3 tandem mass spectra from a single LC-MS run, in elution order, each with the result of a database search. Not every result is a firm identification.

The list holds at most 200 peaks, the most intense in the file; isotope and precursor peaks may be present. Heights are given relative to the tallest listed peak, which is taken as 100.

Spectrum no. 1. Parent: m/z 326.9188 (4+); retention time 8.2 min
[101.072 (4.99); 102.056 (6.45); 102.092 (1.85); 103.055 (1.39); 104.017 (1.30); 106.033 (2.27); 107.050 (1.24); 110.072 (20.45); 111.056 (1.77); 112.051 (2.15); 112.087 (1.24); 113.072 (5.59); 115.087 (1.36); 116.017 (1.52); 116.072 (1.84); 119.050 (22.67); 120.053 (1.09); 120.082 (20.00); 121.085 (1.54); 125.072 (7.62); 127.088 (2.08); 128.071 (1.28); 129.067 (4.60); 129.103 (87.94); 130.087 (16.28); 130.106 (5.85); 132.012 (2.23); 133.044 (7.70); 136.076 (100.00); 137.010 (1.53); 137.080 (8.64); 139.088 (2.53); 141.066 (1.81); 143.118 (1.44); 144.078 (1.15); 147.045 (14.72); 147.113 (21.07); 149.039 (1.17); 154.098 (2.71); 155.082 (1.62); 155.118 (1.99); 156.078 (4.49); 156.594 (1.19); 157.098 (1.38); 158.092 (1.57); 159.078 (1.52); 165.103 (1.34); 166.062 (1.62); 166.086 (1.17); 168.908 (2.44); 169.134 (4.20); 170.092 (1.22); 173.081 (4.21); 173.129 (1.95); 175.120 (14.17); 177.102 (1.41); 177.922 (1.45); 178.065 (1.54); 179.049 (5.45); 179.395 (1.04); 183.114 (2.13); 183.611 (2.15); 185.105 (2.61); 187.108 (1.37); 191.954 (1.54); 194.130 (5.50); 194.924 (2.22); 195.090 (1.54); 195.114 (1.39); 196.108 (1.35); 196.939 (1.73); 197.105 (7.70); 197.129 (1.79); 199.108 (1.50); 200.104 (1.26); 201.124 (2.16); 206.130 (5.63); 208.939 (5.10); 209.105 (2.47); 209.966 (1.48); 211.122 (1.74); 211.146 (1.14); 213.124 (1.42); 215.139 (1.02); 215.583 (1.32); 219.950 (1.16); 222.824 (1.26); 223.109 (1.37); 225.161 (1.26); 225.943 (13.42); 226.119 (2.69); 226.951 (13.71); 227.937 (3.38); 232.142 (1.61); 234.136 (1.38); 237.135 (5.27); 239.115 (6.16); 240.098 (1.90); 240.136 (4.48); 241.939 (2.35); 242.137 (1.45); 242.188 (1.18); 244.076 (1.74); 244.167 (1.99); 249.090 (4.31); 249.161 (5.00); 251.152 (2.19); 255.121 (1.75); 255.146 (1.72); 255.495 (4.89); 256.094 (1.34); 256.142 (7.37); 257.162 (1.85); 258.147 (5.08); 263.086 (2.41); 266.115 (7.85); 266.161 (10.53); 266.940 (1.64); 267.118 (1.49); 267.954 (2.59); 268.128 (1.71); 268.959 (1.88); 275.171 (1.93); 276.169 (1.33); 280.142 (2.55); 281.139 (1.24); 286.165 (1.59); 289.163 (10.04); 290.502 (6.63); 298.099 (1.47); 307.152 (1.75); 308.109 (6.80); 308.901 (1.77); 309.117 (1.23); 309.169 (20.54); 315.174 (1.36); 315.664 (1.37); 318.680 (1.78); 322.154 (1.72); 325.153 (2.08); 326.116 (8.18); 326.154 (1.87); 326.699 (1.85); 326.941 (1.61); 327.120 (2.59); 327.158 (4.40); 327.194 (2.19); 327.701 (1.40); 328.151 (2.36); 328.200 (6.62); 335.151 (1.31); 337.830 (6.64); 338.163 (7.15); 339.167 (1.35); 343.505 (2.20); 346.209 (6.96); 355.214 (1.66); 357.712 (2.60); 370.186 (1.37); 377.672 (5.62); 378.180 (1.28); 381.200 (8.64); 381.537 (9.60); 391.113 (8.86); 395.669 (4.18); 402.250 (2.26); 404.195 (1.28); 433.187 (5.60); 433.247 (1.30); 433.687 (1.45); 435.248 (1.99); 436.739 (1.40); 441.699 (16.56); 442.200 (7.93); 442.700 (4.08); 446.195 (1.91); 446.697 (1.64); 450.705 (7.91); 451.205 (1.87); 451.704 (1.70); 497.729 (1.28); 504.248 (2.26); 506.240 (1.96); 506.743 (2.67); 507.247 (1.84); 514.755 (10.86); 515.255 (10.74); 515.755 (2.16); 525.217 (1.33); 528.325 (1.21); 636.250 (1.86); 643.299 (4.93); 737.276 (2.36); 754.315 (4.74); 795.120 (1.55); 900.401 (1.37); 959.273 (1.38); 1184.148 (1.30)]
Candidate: YLKQ(deam)QC(cam)HAQK (0.55); alternatively YLKQQ(deam)C(cam)HAQK (0.45)
What each peak is (best match):
147.113 → y1
275.171 → y2
346.209 → y3
242.137 → y4(2+)
643.299 → y5
322.154 → y5(2+)
900.401 → y7
450.705 → y7(2+)
514.755 → y8(2+)
343.505 → y8(3+)
381.200 → y9(3+)
129.103 → y1-H2O
130.087 → y1-NH3
257.162 → y2-H2O
258.147 → y2-NH3
328.200 → y3-H2O
377.672 → y6-NH3(2+)
506.240 → y8-NH3(2+)
506.743 → b8-H2O(2+)
249.161 → a2
101.072 → Q immonium
110.072 → H immonium
133.044 → C(cam) immonium
136.076 → Y immonium
130.106 → y1-H2O+i
137.080 → Y immonium+i
381.537 → y9(3+)+i
451.205 → y7(2+)+i
451.704 → y7(2+)+2i
507.247 → b8-H2O(2+)+i
515.255 → y8(2+)+i
515.755 → y8(2+)+2i

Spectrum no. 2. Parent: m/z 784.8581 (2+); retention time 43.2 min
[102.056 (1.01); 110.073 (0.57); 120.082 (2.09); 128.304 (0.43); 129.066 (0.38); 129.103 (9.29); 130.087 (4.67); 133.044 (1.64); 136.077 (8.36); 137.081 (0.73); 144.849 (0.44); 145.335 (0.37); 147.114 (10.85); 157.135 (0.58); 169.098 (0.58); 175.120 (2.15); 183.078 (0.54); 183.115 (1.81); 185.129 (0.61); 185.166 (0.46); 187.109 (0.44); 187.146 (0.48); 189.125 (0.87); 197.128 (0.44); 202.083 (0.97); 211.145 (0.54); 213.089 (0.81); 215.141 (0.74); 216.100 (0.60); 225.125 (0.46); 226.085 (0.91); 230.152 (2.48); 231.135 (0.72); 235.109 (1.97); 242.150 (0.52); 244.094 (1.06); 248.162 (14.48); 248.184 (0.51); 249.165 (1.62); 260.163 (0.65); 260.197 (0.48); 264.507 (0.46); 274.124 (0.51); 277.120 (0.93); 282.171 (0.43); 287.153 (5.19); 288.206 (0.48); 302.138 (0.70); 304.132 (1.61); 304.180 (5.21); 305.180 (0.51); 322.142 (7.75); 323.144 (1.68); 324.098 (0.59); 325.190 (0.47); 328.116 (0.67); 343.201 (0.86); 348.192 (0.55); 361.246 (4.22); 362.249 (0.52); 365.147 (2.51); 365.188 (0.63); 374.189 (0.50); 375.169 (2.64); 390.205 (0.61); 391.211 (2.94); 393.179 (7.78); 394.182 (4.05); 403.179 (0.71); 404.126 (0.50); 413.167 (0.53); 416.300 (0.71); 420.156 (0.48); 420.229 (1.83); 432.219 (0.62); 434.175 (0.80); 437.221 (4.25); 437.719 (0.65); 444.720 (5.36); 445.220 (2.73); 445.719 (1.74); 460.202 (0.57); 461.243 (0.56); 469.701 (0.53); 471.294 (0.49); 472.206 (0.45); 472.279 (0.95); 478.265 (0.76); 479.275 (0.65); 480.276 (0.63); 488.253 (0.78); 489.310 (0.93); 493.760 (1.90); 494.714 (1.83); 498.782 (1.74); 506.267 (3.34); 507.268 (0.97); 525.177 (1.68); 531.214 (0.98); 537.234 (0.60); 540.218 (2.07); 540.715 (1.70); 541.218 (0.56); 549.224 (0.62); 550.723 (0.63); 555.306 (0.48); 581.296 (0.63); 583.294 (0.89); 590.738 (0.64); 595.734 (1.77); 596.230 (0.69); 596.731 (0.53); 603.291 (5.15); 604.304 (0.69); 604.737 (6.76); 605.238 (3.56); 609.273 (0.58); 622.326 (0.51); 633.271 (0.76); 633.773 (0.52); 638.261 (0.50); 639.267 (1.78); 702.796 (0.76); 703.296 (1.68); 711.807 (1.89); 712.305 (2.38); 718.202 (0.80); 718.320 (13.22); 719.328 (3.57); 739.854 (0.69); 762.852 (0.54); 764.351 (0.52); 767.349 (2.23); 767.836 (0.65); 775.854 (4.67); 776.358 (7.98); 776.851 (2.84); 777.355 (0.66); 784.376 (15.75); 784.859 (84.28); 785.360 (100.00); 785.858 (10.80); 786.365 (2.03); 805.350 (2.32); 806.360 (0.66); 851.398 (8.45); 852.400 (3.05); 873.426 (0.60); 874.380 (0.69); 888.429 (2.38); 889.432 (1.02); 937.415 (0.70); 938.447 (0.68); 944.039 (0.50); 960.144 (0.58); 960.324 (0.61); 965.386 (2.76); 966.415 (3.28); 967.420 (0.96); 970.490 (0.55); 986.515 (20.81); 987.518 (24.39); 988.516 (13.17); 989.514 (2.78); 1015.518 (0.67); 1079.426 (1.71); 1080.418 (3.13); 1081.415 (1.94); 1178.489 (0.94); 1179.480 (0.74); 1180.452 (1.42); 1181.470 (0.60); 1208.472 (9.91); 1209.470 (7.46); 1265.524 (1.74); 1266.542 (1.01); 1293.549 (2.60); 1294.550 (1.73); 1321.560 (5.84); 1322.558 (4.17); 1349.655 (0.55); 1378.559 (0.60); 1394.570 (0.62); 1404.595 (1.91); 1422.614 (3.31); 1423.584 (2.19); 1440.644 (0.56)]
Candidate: FRSPDDSC(cam)NQ(deam)LTK (0.75); alternatively FRSPDDSC(cam)N(deam)QLTK (0.20)
What each peak is (best match):
147.114 → y1
248.162 → y2
361.246 → y3
851.398 → y7
966.415 → y8
1178.489 → y10
1265.524 → y11
633.271 → y11(2+)
304.180 → b2
391.211 → b3
603.291 → b5
718.320 → b6
805.350 → b7
403.179 → b7(2+)
965.386 → b8
1079.426 → b9
540.218 → b9(2+)
1208.472 → b10
604.737 → b10(2+)
1321.560 → b11
1422.614 → b12
711.807 → b12(2+)
129.103 → y1-H2O
130.087 → y1-NH3
230.152 → y2-H2O
231.135 → y2-NH3
472.279 → y4-H2O
287.153 → b2-NH3
374.189 → b3-NH3
531.214 → b9-H2O(2+)
595.734 → b10-H2O(2+)
1404.595 → b12-H2O
702.796 → b12-H2O(2+)
703.296 → b12-NH3(2+)
777.355 → a7
775.854 → precursor-H2O(2+)
784.859 → precursor(2+)
187.146 → int LT-CO
197.128 → int LT-H2O
213.089 → int PD
215.141 → int LT
216.100 → int NQ(deam)-CO
244.094 → int NQ(deam)
328.116 → int PDD
404.126 → int C(cam)NQ(deam)
120.082 → F immonium
133.044 → C(cam) immonium
249.165 → y2+i
305.180 → b2+i
362.249 → y3+i
540.715 → b9(2+)+i
541.218 → b9(2+)+2i
596.230 → b10-H2O(2+)+i
596.731 → b10-H2O(2+)+2i
605.238 → b10(2+)+i
633.773 → y11(2+)+i
712.305 → b12(2+)+i
719.328 → b6+i
776.358 → precursor-H2O(2+)+i
785.360 → precursor(2+)+i
785.858 → precursor(2+)+2i
786.365 → precursor(2+)+3i
806.360 → b7+i
852.400 → y7+i
967.420 → y8+i
1209.470 → b10+i
1322.558 → b11+i

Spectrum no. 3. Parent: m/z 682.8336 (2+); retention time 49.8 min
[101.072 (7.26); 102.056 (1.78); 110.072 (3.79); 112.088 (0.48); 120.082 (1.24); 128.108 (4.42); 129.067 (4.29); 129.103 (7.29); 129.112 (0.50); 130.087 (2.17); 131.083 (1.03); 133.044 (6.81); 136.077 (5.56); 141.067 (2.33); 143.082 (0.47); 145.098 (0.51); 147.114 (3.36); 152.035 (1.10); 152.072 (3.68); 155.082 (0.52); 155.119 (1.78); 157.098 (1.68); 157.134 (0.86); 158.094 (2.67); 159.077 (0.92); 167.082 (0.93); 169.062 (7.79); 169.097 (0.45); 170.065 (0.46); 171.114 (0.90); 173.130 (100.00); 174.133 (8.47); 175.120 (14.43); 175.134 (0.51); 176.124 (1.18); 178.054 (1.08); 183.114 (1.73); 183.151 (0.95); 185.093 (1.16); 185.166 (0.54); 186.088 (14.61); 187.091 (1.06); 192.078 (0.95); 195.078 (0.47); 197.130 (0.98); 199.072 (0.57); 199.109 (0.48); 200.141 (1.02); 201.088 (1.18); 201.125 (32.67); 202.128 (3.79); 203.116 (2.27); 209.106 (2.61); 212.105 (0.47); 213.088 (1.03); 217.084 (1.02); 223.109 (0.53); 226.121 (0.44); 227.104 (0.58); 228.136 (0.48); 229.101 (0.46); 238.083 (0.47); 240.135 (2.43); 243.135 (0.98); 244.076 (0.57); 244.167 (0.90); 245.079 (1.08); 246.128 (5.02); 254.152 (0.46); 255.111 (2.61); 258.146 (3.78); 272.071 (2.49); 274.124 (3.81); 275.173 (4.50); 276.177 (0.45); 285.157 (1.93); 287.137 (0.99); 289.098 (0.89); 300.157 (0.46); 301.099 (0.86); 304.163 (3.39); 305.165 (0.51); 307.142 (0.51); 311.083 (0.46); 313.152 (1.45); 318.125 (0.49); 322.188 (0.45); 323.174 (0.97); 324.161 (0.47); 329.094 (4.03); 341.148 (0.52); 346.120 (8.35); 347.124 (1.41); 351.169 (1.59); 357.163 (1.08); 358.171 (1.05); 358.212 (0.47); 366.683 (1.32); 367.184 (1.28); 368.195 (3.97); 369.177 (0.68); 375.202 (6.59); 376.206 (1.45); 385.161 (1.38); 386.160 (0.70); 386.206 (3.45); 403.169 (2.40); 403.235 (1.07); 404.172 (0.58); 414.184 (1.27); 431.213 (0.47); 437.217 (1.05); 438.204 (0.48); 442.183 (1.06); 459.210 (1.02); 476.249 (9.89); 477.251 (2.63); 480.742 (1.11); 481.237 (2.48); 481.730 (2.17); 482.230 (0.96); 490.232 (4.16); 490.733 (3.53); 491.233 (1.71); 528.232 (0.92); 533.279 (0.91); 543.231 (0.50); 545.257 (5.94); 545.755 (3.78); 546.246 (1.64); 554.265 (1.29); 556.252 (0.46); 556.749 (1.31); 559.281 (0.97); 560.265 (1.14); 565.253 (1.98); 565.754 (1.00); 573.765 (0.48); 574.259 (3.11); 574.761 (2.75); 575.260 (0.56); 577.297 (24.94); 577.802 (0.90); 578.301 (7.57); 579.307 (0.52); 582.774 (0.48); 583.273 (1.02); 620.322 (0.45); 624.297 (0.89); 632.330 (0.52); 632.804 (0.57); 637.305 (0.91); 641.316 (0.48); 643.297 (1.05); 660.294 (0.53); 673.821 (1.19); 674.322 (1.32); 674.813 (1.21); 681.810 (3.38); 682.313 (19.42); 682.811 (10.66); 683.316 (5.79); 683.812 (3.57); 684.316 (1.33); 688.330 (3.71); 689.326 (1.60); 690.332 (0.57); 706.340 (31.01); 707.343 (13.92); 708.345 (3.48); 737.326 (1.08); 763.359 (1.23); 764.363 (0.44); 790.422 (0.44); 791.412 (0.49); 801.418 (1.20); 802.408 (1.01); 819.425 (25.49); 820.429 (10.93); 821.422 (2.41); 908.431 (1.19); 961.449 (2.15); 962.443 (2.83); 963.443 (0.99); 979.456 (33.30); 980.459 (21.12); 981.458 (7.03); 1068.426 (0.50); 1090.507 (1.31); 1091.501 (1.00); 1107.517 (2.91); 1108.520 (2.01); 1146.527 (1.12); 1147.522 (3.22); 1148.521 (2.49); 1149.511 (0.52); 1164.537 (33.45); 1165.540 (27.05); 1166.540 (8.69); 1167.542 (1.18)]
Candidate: TVGQC(cam)LETTAQ(deam)R (0.99)
What each peak is:
175.120 → y1
304.163 → y2
375.202 → y3
476.249 → y4
577.297 → y5
706.340 → y6
819.425 → y7
979.456 → y8
490.232 → y8(2+)
1107.517 → y9
554.265 → y9(2+)
1164.537 → y10
582.774 → y10(2+)
201.125 → b2
258.146 → b3
386.206 → b4
158.094 → y1-NH3
287.137 → y2-NH3
358.171 → y3-NH3
559.281 → y5-H2O
560.265 → y5-NH3
688.330 → y6-H2O
801.418 → y7-H2O
961.449 → y8-H2O
545.257 → y9-H2O(2+)
1146.527 → y10-H2O
573.765 → y10-H2O(2+)
574.259 → y10-NH3(2+)
183.114 → b2-H2O
240.135 → b3-H2O
368.195 → b4-H2O
369.177 → b4-NH3
528.232 → b5-H2O
641.316 → b6-H2O
173.130 → a2
358.212 → a4
673.821 → precursor-H2O(2+)
674.322 → precursor-NH3(2+)
129.103 → int VG-CO
157.098 → int VG
186.088 → int GQ
201.088 → int AQ(deam)
243.135 → int LE
246.128 → int C(cam)L-CO
274.124 → int C(cam)L
285.157 → int VGQ
289.098 → int QC(cam)
346.120 → int GQC(cam)
403.169 → int C(cam)LE
101.072 → Q immonium
102.056 → E immonium
112.088 → R-NH3 immonium
133.044 → C(cam) immonium
174.133 → a2+i
176.124 → y1+i
187.091 → int GQ+i
202.128 → b2+i
305.165 → y2+i
347.124 → int GQC(cam)+i
376.206 → y3+i
404.172 → int C(cam)LE+i
477.251 → y4+i
490.733 → y8(2+)+i
491.233 → y8(2+)+2i
545.755 → y9-H2O(2+)+i
574.761 → y10-NH3(2+)+i
575.260 → y10-NH3(2+)+2i
578.301 → y5+i
579.307 → y5+2i
707.343 → y6+i
708.345 → y6+2i
820.429 → y7+i
980.459 → y8+i
981.458 → y8+2i
1108.520 → y9+i
1165.540 → y10+i
1166.540 → y10+2i
1167.542 → y10+3i

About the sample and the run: Source species: Homo sapiens. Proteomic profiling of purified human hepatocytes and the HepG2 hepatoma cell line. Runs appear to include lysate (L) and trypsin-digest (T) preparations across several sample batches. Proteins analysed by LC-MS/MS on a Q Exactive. Conditions of this sample: method: Q Exactive, LC-MS/MS. Digested with trypsin. Fragmentation method: HCD.